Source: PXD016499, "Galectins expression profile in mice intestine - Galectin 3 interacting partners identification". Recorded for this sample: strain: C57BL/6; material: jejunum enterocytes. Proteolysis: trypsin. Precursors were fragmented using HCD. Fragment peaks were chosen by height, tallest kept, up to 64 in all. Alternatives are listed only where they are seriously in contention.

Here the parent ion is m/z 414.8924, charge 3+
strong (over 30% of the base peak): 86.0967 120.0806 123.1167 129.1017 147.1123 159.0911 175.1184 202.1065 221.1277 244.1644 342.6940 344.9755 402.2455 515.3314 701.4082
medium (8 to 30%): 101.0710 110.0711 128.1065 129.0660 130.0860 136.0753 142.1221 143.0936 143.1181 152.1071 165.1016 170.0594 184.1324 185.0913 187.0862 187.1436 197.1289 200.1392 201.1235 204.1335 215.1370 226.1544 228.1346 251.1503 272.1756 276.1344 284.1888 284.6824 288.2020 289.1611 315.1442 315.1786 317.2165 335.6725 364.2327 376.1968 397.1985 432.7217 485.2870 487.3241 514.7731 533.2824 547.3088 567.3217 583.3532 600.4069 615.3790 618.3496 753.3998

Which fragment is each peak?
* 147.1123 = y1
* 244.1644 = y2
* 567.3217 = y5
* 753.3998 = y6
* 215.1370 = b2
* 129.1017 = y1-H2O
* 130.0860 = y1-NH3
* 226.1544 = y2-H2O
* 432.7217 = y7-NH3 2+
* 197.1289 = b2-H2O
* 187.1436 = a2
* 86.0967 = immonium L/I
* 101.0710 = immonium Q
* 110.0711 = immonium H
* 120.0806 = immonium F
* 159.0911 = immonium W

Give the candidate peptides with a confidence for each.
#1 LTFQWHSVPK - 0.99

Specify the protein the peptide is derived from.
Polypeptide N-acetylgalactosaminyltransferase 4 (Galnt4, O08832), residues 282 to 291.

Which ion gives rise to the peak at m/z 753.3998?
m/z 753.3998 is identified as y6, representing the last 6 residues (WHSVPK), charge 1+.